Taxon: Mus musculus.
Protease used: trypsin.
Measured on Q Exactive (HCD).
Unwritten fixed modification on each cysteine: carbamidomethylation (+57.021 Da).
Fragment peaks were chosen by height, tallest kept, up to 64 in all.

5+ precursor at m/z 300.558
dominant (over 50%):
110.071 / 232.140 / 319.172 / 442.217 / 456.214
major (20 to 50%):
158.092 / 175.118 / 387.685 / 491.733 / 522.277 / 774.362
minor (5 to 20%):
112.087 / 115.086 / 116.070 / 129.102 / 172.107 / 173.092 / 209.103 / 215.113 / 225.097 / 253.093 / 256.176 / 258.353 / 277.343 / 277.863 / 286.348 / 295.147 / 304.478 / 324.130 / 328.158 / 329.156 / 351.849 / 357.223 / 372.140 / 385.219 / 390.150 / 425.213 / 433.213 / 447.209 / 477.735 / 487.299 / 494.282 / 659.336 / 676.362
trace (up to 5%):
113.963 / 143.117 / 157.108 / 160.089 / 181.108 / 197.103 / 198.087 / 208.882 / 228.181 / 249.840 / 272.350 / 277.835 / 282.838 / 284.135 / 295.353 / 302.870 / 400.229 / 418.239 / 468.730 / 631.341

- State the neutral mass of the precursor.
  (m/z − 1.00728) × 5 = 1497.754 Da.

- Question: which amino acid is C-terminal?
  R = arginine.

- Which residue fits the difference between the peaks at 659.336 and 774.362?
  Subtraction gives 115.026, which matches the residue mass of aspartate (D) (115.027).

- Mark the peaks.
  175.118 y1, 232.140 y2, 319.172 y3, 160.089 y3 2+, 418.239 y4, 256.176 b2, 385.219 b3, 522.277 b4, 659.336 b5, 774.362 b6, 387.685 b6 2+, 456.214 b7 2+, 304.478 b7 3+, 491.733 b8 2+, 328.158 b8 3+, 442.217 b12 3+, 157.108 y1-H2O, 158.092 y1-NH3, 215.113 y2-NH3, 400.229 y4-H2O, 447.209 b7-H2O 2+, 228.181 a2, 357.223 a3, 494.282 a4, 631.341 a5, 181.108 internal HA-CO, 209.103 internal HA, 225.097 internal HD-CO, 253.093 internal HD, 324.130 internal DHA, 390.150 internal HHD, 110.071 immonium H, 112.087 immonium R-NH3

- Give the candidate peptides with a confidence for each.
  RVEHHDHAVVSGR 99%

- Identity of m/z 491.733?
  Assignment for m/z 491.733: b8 2+, i.e. the first 8 residues (RVEHHDHA), charge 2+.

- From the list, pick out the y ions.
  y1, y2, y3 and y4.